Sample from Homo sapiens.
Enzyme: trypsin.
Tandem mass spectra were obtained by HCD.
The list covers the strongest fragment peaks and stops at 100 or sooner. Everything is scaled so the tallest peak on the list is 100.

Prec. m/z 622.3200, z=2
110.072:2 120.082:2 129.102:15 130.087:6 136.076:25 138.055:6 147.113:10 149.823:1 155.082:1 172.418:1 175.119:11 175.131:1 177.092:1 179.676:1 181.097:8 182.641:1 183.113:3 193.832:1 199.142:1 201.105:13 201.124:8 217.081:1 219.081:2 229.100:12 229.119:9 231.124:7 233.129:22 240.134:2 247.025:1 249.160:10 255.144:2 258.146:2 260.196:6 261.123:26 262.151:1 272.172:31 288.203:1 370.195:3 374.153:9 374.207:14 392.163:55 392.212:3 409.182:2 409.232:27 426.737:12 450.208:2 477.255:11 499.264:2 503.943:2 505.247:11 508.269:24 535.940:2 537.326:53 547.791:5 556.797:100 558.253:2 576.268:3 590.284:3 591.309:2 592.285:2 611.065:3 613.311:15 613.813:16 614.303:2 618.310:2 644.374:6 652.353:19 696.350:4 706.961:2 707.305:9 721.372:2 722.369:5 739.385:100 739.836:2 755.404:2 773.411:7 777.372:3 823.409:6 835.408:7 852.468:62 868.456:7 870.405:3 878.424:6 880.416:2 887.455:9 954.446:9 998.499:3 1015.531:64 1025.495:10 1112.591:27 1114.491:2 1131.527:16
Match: MPYISDKHPR
Confidence in the match: confident, 99%
Mods: none
Molecular formula: C55H86N16O15S
Error: +6.0 ppm
Protein: Kelch-like protein 20 (KLHL20, Q9Y2M5)
Protein positions: 43-52
Peak annotations: [(110.072, "imm(H)"), (136.076, "imm(Y)"), (175.119, "y(1)"), (183.113, "internal IS-H2O"), (201.105, "a(2)"), (201.124, "internal IS"), (229.100, "b(2)"), (233.129, "internal PY-CO"), (255.144, "y(2)-NH3"), (261.123, "internal PY"), (272.172, "y(2)"), (370.195, "y(6)++"), (374.153, "b(3)-H2O"), (374.207, "internal PYI"), (392.163, "b(3)"), (409.232, "y(3)"), (426.737, "y(7)++"), (477.255, "a(4)"), (499.264, "y(8)-H2O++"), (505.247, "b(4)"), (508.269, "y(8)++"), (537.326, "y(4)"), (547.791, "y(9)-H2O++"), (556.797, "y(9)++"), (576.268, "internal PYISD"), (592.285, "b(5)"), (613.311, "prec-H2O++"), (613.813, "prec-H2O++ isotope"), (652.353, "y(5)"), (707.305, "b(6)"), (721.372, "y(6)-H2O"), (739.385, "y(6)"), (835.408, "b(7)"), (852.468, "y(7)"), (954.446, "b(8)-H2O"), (998.499, "y(8)-NH3"), (1015.531, "y(8)"), (1112.591, "y(9)")]